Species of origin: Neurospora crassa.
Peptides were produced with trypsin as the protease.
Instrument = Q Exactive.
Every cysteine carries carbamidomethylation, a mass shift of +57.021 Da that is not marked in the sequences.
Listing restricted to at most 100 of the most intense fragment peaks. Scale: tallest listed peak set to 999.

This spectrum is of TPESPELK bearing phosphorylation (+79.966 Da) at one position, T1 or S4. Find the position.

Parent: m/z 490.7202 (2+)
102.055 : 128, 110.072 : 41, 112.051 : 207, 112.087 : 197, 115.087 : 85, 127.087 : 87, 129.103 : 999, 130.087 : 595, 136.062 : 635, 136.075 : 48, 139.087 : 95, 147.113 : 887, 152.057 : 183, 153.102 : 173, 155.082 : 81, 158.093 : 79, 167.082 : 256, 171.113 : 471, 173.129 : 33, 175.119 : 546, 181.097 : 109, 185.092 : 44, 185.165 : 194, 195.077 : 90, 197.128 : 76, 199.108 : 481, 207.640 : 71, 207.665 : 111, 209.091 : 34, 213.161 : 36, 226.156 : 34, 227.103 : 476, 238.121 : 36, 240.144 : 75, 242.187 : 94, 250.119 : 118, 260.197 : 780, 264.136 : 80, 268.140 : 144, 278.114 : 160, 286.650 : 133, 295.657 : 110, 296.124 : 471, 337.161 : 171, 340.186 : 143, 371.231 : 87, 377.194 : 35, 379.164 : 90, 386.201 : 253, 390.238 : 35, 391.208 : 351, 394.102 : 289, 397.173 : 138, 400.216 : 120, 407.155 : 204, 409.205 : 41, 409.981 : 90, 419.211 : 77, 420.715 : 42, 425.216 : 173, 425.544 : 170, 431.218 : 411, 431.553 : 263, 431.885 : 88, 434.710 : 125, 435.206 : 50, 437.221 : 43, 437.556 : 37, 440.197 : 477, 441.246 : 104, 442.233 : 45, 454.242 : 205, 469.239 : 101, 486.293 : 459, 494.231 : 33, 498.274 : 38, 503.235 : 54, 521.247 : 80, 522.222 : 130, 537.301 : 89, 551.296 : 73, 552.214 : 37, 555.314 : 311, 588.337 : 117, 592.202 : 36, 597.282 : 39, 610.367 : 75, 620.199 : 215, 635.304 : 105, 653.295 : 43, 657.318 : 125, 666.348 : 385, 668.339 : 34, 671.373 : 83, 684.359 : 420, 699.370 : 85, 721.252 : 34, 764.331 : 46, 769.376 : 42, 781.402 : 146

The modification is placed on S4, which gives TPES(ph)PELK. The fragment evidence, b2 at 199.108, y7 2+ at 440.197 and y5 at 653.295, agrees with S4 but not with T1.

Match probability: 99%
Annotation: y1 147.113; y2 260.197; y4 486.293; y5 653.295; y7 2+ 440.197; b2 199.108; b5 592.202; b6 721.252; y1-H2O 129.103; y1-NH3 130.087; y2-H2O 242.187; y3-H2O 371.231; y5-H3PO4 555.314; y6-H3PO4 684.359; y6-H2O 764.331; y7-H3PO4 2+ 391.208; b2-H2O 181.097; b4-H3PO4 397.173; a2 171.113; PEL internal 340.186; PES(ph) internal 394.102; PES(ph)PE internal 620.199; imm. E 102.055